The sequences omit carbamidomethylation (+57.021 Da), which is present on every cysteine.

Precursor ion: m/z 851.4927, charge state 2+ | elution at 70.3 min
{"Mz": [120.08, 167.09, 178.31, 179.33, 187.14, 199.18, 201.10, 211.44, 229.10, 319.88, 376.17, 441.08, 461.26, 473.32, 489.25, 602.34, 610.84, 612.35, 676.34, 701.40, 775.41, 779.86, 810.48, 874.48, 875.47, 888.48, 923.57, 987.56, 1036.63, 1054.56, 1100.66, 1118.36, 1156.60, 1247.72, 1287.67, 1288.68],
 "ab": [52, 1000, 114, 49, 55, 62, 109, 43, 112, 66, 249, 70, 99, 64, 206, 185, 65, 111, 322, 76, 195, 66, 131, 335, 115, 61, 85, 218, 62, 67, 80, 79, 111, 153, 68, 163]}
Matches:
1. LLPMFIIVVPGM(ox)ISR - 0.90
Precursor mass error: -0.8 ppm | Intensity explained: 48% | Bonds covered: 6 of 14 | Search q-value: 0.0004 | Taxon: Homo sapiens | Precursor neutral mass: 1700.971 Da
Assigned peaks:
874.48: y8
676.34: y6
376.17: int PMF
987.56: y9
489.25: int LPMF
775.41: y7
602.34: b5
1247.72: y11
810.48: b7-H2O
612.35: y6-CH4SO
923.57: y9-CH4SO
1100.66: y10
701.40: int PMFIIV
199.18: a2
120.08: imm. F

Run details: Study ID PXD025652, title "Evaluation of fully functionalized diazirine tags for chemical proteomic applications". Organism of origin: Homo sapiens. The digestion used trypsin. Peptides were fragmented with HCD and the spectra were recorded on Orbitrap Fusion Lumos.